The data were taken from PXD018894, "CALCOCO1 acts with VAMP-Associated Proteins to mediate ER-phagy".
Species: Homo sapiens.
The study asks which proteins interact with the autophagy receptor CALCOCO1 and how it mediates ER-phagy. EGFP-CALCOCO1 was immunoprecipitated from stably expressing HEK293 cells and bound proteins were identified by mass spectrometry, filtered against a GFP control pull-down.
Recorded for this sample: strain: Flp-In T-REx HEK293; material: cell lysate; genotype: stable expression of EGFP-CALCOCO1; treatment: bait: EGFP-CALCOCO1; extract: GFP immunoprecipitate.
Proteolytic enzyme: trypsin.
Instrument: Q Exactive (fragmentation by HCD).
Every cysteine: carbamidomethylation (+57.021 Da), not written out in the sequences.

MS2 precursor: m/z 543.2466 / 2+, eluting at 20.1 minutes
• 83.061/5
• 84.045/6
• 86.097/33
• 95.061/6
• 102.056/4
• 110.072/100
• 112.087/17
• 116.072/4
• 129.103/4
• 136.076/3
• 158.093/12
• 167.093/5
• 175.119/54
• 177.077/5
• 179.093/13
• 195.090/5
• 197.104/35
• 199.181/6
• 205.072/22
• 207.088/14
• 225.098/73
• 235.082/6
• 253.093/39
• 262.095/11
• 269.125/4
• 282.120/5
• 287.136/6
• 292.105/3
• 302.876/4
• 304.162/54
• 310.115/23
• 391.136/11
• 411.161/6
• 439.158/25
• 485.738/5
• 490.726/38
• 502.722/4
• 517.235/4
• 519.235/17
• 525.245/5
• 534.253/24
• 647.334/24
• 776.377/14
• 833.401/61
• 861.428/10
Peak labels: {"y1 +R": 175.119, "y2 +E": 304.162, "y4 +TE": 534.253, "y5 +I": 647.334, "y6 +E": 776.377, "y7 +G": 833.401, "y8 2+ +H": 485.738, "b2 +(fo)-SH": 253.093, "b3 +G": 310.115, "b4 +E": 439.158, "y1-NH3": 158.093, "y2-NH3": 287.136, "b2-H2O": 235.082, "b3-H2O": 292.105, "a2": 225.098, "a3": 282.120, "a4": 411.161, "internal HG-CO": 167.093, "internal HG": 195.090, "immonium E-H2O": 84.045, "immonium L/I": 86.097, "immonium E": 102.056, "immonium H": 110.072, "immonium R-NH3": 112.087}
Peptide call: (fo)-SHGEITEER, probability 0.80; S(fo)HGEITEER, probability 0.10
From protein: Calcium-binding and coiled-coil domain-containing protein 1 (CALCOCO1, Q9P1Z2)
Organism: Homo sapiens
Neutral mass: 1084.479 Da